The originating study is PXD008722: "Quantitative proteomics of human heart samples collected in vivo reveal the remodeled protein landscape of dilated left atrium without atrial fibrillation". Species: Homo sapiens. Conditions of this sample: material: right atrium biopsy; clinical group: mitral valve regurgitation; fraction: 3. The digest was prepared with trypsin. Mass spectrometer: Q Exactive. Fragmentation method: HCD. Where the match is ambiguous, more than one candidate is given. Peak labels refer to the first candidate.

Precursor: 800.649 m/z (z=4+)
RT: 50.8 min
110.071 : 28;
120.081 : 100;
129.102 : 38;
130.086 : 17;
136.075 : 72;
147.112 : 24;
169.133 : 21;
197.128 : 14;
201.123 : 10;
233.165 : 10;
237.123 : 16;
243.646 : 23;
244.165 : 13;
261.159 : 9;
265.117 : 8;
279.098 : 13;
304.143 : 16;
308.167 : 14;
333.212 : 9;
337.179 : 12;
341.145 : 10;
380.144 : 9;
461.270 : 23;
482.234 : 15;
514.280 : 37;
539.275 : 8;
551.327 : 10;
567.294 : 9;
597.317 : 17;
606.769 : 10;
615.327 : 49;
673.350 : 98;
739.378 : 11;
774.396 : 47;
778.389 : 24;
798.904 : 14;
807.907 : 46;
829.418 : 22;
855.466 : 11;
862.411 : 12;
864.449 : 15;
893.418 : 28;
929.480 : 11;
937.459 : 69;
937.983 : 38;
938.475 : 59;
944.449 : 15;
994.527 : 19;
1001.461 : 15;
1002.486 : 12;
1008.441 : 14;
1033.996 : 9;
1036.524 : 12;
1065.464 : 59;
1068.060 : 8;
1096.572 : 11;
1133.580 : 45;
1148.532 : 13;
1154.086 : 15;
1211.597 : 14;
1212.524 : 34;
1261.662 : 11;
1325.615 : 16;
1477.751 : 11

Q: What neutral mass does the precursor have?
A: It is 3198.567 Da, since (m/z − 1.00728) × 4 gives that value.

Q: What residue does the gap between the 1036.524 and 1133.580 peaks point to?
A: The spacing comes out at 97.056. That corresponds to proline (P), residue mass 97.053.

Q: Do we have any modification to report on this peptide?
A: Yes. Reportable: oxidation on M2 and deamidation on N8.

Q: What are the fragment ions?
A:
y1: 147.112
y3: 333.212
y4: 461.270
y6: 673.350
y6^2+: 337.179
y7: 774.396
y8: 937.459
y9: 1036.524
y10: 1133.580
y10^2+: 567.294
y13: 1477.751
y13^2+: 739.378
y14^2+: 807.907
y15^2+: 864.449
y16^2+: 937.983
y17^2+: 994.527
y18^2+: 1068.060
y19^2+: 1096.572
y20^2+: 1154.086
y21^2+: 1211.597
b2: 304.143
b4: 514.280
b5: 615.327
b5^2+: 308.167
b6: 778.389
b7: 893.418
b8: 1008.441
b9: 1065.464
b10: 1212.524
b10^2+: 606.769
b11: 1325.615
b17^2+: 1033.996
y1-18: 129.102
y1-17: 130.086
y14-18^2+: 798.904
b5-64: 551.327
b5-18: 597.317
b7-64: 829.418
b8-64: 944.449
b9-64: 1001.461
b10-64: 1148.532
internal-PV-28: 169.133
internal-PV: 197.128
internal-FL-28: 233.165
internal-TY-28: 237.123
internal-FL: 261.159
internal-TY: 265.117
internal-YD: 279.098
internal-PDQ: 341.145
internal-TYD: 380.144
internal-HTDK: 482.234
Imm-H: 110.071
Imm-F: 120.081
Imm-Y: 136.075

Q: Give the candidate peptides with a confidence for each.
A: RM[+15.9949]PITYDN[+0.9840]GFLFIHTDKPVYTPDQSVK, probability 98%

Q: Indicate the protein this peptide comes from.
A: Complement C5 (C5, P01031), residues 116 to 142.

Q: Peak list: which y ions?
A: y1, y3, y4, y6, y7, y8, y9, y10, y13, y14, y15, y16, y17, y18, y19, y20 and y21.